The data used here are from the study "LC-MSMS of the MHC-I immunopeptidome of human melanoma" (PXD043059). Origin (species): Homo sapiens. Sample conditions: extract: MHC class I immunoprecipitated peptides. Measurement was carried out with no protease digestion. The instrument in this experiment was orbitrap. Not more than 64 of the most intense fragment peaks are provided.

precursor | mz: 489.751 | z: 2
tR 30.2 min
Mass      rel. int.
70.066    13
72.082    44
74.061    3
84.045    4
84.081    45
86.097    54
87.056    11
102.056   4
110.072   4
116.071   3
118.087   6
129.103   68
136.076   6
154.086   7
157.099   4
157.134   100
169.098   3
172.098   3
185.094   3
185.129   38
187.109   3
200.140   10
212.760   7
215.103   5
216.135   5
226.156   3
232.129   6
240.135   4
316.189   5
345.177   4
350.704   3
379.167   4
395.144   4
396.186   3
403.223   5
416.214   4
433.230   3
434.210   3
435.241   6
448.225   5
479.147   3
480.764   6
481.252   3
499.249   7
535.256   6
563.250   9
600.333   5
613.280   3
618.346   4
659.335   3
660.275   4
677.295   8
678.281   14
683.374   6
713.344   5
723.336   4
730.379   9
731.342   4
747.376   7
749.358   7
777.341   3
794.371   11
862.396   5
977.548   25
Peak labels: y1 (118.087), y2 (232.129), y3 (379.167), y6 (723.336), y7 (794.371), b2 (185.129), b6 (600.333), b7 (747.376), y2-NH3 (215.103), y6-CH4SO (659.335), y7-CH4SO (730.379), y7-NH3 (777.341), b7-CH4SO (683.374), a2 (157.134), internal AK (200.140), internal KS (216.135), internal KSE (345.177), internal AKSE (416.214), imm(V) (72.082), imm(E-H2O) (84.045), imm(K-NH3) (84.081), imm(L/I) (86.097), imm(N) (87.056), imm(E) (102.056)
Rank 1: ALAKSEM[Oxidation]NV
ID confidence: very strong
Close rivals: n/a
Formula: C40H71N11O15S; Calculated mass: 977.4852 Da; Matched intensity: 58%; Precursor neutral mass: 977.487 Da; Order not shown by the fragments: A1-L2, K4-E6